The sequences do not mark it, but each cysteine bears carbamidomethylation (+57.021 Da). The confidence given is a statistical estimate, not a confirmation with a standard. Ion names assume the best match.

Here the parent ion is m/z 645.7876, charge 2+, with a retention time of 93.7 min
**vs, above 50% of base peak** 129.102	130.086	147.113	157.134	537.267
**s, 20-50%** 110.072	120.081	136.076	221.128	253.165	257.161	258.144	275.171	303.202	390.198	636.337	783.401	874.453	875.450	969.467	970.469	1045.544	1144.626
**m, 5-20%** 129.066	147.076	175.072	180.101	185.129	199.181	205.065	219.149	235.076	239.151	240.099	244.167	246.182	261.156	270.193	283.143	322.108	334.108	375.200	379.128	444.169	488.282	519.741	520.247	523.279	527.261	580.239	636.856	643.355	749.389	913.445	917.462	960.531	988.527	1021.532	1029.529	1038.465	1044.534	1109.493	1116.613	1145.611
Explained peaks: y1 at 147.113, y2 at 275.171, y3 at 390.198, y4 at 537.267, y5 at 636.337, y6 at 783.401, y8 at 969.467, b2 at 175.072, b3 at 322.108, b4 at 379.128, y1-H2O at 129.102, y1-NH3 at 130.086, y2-H2O at 257.161, y2-NH3 at 258.144, a2 at 147.076, internal M(ox)GE at 334.108, imm(F) at 120.081
Possible identities:
1. SSM(ox)GEFVFDQK (prob. 0.99)
Formula: C56H83N13O20S | Precursor error: +0.7 ppm | Bonds covered: 9 of 10 | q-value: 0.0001 | Neutral mass: 1289.561 Da | Stretches of unproven order: none

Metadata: Experimental condition: organism: Helicobacter pylori. The digesting enzyme was trypsin.